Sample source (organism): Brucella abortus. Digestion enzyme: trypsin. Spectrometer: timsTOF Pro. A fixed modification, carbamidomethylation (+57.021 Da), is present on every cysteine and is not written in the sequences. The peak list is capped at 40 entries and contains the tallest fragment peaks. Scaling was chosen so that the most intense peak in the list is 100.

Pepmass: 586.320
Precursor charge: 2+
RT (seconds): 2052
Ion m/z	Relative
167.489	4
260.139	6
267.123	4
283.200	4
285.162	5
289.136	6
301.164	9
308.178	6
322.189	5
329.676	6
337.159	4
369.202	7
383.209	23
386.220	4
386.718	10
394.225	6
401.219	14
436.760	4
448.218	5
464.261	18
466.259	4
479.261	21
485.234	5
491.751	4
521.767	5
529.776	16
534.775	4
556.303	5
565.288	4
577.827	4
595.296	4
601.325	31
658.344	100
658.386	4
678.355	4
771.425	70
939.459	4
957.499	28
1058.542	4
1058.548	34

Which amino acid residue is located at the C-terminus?
That is arginine (R).

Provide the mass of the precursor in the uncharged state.
1170.625 Da, the result of (m/z minus 1.00728) times 2.

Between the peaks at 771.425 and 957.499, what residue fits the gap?
A gap of 186.074 fits tryptophan (W), residue mass 186.079.

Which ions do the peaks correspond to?
322.189 y2; 464.261 y4; 601.325 y5; 301.164 y5^2; 658.344 y6; 329.676 y6^2; 771.425 y7; 386.220 y7^2; 957.499 y8; 479.261 y8^2; 1058.548 y9; 529.776 y9^2; 401.219 b3; 383.209 b3-H2O

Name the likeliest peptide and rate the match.
ITWLGHAAFR (confidence 99%)

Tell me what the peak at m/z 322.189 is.
The peak at m/z 322.189 is assigned to y2, which represents the last 2 residues (FR), charge 1+.